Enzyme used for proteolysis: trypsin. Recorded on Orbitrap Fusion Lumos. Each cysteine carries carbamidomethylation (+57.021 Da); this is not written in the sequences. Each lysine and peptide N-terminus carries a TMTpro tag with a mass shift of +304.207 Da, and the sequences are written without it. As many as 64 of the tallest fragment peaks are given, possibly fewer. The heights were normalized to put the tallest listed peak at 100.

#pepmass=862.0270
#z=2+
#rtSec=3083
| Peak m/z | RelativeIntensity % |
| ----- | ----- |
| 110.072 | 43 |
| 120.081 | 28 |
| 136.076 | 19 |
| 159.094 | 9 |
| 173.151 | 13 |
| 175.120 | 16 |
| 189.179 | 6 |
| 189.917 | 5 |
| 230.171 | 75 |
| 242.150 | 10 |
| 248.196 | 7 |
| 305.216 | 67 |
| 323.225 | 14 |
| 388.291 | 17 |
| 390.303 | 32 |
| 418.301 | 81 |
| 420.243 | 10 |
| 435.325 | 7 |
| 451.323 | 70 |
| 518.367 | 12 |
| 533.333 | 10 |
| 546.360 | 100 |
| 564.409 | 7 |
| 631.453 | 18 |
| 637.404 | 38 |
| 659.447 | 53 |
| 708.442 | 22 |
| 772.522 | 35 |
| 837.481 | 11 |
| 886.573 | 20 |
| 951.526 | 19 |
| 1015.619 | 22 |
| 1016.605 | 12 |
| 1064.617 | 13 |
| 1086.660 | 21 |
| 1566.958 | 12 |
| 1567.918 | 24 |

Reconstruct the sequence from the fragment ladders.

The precursor at m/z 862.0270, charge 2+, has a neutral mass of 1722.039 Da.

y series, C-terminal end first, starting from the mass of water plus a proton (19.018):
y1 451.323: +432.305 = K(+304.21)
y2 637.404: +186.081 = W
y3 708.442: +71.038 = A
y4 837.481: +129.039 = E
y5 951.526: +114.045 = N
y6 1064.617: +113.091 = L/I
From: last y ion; to: whole peptide (MH+); difference: 658.43 = residues not identified by this step

In the b series, reading runs from the N-terminus and begins at a proton (1.007):
b1 418.301: +417.294 = L/I with the terminal +304.21
b2 546.360: +128.059 = Q
b3 659.447: +113.087 = L/I
b4 772.522: +113.075 = L/I
b5 886.573: +114.051 = N
b6 1015.619: +129.046 = E
b7 1086.660: +71.041 = A
Last b ion to MH+ minus water: 618.38 = possibly K(+304.21) + W

LQILNEAWK matches; calculated mass 1722.033 Da. Telling L from I takes more than these masses.

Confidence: 0.99
Fragment matches:
546.360	b2
418.301	b1
451.323	y1
305.216	intact tag
659.447	b3
637.404	y2
772.522	b4
390.303	a1
708.442	y3
1015.619	b6
1086.660	b7
886.573	b5
951.526	y5
631.453	a3
1064.617	y6
518.367	a2
837.481	y4
242.150	int QI
159.094	imm(W)